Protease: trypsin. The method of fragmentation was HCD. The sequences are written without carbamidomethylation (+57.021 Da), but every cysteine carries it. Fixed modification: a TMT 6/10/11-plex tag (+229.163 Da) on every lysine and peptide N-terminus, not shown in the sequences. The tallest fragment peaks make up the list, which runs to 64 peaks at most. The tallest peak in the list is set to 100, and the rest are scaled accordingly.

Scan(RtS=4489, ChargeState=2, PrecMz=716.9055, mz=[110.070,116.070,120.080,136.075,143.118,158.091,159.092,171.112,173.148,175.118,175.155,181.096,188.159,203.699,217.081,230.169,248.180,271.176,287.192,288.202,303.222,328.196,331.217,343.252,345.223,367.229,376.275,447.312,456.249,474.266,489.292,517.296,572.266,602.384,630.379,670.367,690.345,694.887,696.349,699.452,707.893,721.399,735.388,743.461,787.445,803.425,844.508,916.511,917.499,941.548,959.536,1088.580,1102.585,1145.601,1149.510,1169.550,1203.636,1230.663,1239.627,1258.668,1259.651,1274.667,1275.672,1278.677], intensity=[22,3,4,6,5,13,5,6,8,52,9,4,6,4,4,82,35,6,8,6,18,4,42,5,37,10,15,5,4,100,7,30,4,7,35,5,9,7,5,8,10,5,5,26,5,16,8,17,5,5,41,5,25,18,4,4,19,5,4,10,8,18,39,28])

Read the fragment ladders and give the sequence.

The precursor ion (m/z 716.9055, charge 2+) has a neutral mass of 1431.796 Da.

y series from the C-terminal end, starting value H2O + H+ (19.018):
y1 175.118: +156.100 = R
y2 288.202: +113.084 = L/I
y3 345.223: +57.021 = G
y4 474.266: +129.043 = E
y6 690.345: +216.079 = a gap that could be D + T, or E + S
y7 803.425: +113.080 = L/I
y8 916.511: +113.086 = L/I
y9 1102.585: +186.074 = W
MH+ - last y ion: 330.22 = T with the terminal +229.16

For the b series, read from the N-terminus and start from a proton (1.007):
b1 331.217: +330.210 = T with the terminal +229.16
b2 517.296: +186.079 = W
b3 630.379: +113.083 = L/I
b4 743.461: +113.082 = L/I
b5 844.508: +101.047 = T
b6 959.536: +115.028 = D
b7 1088.580: +129.044 = E
b8 1145.601: +57.021 = G
From the last b ion up to MH+ less water: 269.19 = a gap that could be L/I + R

Record: peptide TWLLTDEGLR, matched; mass 1431.792 Da, calculated. The ladders do not distinguish L from I.

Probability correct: 0.99
Marked peaks:
143.118  int. GL-28
158.091  y1-17
159.092  immonium W
171.112  int. GL
175.118  y1
217.081  int. TD
230.169  tag ion
271.176  y2-17
288.202  y2
303.222  a1
328.196  y3-17
331.217  b1
345.223  y3
474.266  y4
517.296  b2
572.266  y5-17
602.384  a3
630.379  b3
690.345  y6
707.893  prec-18^2+
743.461  b4
803.425  y7
844.508  b5
916.511  y8
959.536  b6
1088.580  b7
1102.585  y9
1145.601  b8